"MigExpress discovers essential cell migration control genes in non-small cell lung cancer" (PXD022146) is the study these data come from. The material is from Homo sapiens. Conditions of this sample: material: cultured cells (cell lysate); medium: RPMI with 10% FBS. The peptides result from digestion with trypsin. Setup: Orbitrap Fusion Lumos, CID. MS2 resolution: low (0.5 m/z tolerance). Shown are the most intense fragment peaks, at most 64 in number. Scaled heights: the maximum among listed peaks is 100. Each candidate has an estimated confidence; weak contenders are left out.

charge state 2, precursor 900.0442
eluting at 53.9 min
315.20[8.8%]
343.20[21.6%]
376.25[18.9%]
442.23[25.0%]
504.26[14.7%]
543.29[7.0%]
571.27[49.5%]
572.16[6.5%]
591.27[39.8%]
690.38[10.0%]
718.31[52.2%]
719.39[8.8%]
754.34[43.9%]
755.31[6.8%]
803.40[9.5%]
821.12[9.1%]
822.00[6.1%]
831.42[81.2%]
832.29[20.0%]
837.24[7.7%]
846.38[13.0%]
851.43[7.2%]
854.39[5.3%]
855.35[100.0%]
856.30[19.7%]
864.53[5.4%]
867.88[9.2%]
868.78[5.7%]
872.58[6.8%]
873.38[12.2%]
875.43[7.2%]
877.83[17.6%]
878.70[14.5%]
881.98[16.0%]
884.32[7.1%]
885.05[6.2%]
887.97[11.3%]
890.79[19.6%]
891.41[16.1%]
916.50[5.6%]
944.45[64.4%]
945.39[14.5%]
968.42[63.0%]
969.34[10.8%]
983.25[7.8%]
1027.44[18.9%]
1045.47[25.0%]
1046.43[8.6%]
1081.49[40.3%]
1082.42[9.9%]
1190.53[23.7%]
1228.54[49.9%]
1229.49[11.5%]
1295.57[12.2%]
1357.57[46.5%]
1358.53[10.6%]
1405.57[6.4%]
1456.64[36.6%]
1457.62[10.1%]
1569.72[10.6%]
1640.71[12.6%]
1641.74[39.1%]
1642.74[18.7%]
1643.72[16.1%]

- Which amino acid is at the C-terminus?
  K, lysine.

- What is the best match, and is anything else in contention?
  {"(tmt)-LVEFLITYSQK(tmt)": "99%"}

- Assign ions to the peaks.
  a1 315.20
b1 343.20
y1 376.25
b2 442.23
y2 504.26
a3 543.29
b3 571.27
b3 isotope 572.16
y3 591.27
a4 690.38
b4 718.31
b4 isotope 719.39
y4 754.34
y4 isotope 755.31
a5 803.40
b5 831.42
b5 isotope 832.29
y5-H2O 837.24
y5 855.35
y5 isotope 856.30
parent-H2O++ 890.79
a6 916.50
b6 944.45
b6 isotope 945.39
y6 968.42
y6 isotope 969.34
b7-H2O 1027.44
b7 1045.47
b7 isotope 1046.43
y7 1081.49
y7 isotope 1082.42
b8-H2O 1190.53
y8 1228.54
y8 isotope 1229.49
b9 1295.57
y9 1357.57
y9 isotope 1358.53
b10-H2O 1405.57
y10 1456.64
y10 isotope 1457.62

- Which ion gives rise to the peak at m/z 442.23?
  The signal at m/z 442.23 is annotated b2: the first 2 residues (LV), charge 1+.